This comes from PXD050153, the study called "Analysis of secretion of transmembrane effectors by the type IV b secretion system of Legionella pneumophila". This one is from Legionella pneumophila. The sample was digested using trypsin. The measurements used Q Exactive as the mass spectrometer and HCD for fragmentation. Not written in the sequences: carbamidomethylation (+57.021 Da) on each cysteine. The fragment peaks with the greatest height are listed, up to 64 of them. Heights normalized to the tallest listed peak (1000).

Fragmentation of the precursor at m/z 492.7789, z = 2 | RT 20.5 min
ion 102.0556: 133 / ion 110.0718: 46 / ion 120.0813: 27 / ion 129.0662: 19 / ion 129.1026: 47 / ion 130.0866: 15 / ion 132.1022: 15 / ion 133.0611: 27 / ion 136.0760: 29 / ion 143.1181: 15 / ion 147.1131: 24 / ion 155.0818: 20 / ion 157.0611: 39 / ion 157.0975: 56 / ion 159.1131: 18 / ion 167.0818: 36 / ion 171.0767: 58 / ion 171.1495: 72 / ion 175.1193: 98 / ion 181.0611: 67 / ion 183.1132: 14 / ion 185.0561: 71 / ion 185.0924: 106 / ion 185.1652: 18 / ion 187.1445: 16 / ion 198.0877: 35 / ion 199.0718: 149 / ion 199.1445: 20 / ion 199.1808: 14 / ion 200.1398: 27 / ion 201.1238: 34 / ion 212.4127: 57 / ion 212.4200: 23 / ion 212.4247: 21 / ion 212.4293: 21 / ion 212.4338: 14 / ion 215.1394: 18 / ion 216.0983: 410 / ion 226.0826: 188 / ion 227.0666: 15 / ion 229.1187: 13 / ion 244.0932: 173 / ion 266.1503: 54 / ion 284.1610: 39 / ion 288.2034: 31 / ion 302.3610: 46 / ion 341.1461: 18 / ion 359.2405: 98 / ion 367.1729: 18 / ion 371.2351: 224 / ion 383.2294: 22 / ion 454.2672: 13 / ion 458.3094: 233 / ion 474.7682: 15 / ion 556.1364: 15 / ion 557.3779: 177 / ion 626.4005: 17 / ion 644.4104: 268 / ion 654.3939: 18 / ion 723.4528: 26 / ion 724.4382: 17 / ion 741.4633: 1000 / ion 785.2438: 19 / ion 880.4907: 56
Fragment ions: 175.1193 y1 +R | 288.2034 y2 +L | 359.2405 y3 +A | 458.3094 y4 +V | 557.3779 y5 +V | 644.4104 y6 +S | 741.4633 y7 +P | 371.2351 y7 2+ | 244.0932 b2 +NE | 341.1461 b3 +P | 626.4005 y6-H2O | 723.4528 y7-H2O | 724.4382 y7-NH3 | 226.0826 b2-H2O | 227.0666 b2-NH3 | 216.0983 a2 | 157.0975 internal-PS-CO | 167.0818 internal-PS-H2O | 171.1495 internal-VV-CO | 185.0924 internal-PS | 199.1445 internal-VV | 266.1503 internal-PSV-H2O | 284.1610 internal-PSV | 383.2294 internal-PSVV | 454.2672 internal-PSVVA | 102.0556 immonium E
Assignment: NEPSVVALR, probability 99%
Calculated monoisotopic mass: 983.5400 Da | Precursor mass error: +3.3 ppm | Matched intensity: 75% | Bonds covered: 7 of 8 | Protein's organism: Legionella pneumophila | Precursor neutral mass: 983.543 Da | Residues the ladder does not order: N1-E2